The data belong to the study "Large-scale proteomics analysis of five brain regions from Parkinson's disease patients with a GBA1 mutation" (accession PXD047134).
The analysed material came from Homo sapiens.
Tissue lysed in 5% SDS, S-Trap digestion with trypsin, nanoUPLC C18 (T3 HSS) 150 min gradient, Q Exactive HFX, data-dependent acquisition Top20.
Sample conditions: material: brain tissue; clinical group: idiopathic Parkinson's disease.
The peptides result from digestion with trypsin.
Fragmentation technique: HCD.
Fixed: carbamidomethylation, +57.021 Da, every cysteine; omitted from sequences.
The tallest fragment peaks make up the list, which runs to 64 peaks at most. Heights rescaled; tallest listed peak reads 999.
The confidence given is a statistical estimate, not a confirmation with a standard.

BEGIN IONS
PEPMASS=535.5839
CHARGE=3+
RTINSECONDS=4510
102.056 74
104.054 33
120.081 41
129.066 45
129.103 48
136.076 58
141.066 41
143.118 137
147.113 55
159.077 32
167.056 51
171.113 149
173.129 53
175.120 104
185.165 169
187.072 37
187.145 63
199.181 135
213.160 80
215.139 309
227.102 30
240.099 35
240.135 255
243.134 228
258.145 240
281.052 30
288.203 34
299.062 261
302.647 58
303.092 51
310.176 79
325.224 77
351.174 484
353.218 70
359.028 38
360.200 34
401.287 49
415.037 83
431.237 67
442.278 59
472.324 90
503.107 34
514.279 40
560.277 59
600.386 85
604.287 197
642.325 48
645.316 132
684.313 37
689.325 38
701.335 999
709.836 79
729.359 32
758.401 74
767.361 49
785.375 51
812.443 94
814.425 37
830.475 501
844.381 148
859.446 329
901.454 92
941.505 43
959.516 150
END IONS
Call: ADALREEMEEAANR
Match confidence: confident, 99%
Molecular formula: C63H105N21O26S
Calculated monoisotopic mass: 1603.7260 Da
Intensity explained: 23%
Cleavages seen: 8 of 13
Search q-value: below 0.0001
Protein: Rho GTPase-activating protein 44 (ARHGAP44, Q17R89)
Taxon: Homo sapiens
Measured neutral mass: 1603.730 Da
Residues the ladder does not order: A3-E7, A12-N13
Peak labels:
- 175.120: y1
- 360.200: y3
- 431.237: y4
- 560.277: y5
- 689.325: y6
- 709.836: y12 2+
- 767.361: y13 2+
- 187.072: b2
- 785.375: b7
- 701.335: y12-NH3 2+
- 240.099: b3-H2O
- 159.077: a2
- 102.056: E immonium
- 104.054: M immonium
Likely interfering peptide: GLSLPPACTR, 2+, precursor 536.29. Ions: b2 171.113, b3 258.145, y5 604.287, y7 814.425, y8 901.454